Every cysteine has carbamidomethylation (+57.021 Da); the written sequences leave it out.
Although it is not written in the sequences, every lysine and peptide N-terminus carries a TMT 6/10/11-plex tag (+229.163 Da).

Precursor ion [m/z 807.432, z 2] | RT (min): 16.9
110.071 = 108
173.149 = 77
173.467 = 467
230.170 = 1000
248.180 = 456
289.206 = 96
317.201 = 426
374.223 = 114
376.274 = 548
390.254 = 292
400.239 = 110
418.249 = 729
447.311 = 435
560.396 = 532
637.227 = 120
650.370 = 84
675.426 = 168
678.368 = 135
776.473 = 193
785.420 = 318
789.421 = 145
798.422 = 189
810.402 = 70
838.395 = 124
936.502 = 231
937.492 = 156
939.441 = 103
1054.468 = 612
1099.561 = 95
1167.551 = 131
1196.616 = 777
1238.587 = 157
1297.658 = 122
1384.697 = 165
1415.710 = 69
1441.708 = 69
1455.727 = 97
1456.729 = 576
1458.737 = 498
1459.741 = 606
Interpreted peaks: whole tag (230.170); a1 (289.206); b1 (317.201); y1 (376.274); a2 (390.254); b2-H2O (400.239); b2 (418.249); y2 (447.311); y3 (560.396); internal PYCTD (637.227); a4 (650.370); y4 (675.426); b4 (678.368); y5 (776.473); precursor-H2O^2 (798.422); a5 (810.402); b5 (838.395); y6 (936.502); b6 (939.441); b7 (1054.468); y7 (1099.561); b8 (1167.551); y8 (1196.616); b9 (1238.587); y9 (1297.658)
Call: STPYCTDIAK (prob. 0.99)
Mods: only the fixed ones
Share of listed intensity explained: 66%
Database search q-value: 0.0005
Species: Chaetomium thermophilum
Measured neutral mass: 1612.849 Da
Order not fixed by the main ion series: none

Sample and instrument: The sample was prepared from Thermochaetoides thermophila. The digesting enzyme was trypsin. How were the spectra acquired? On Q Exactive Plus, using HCD.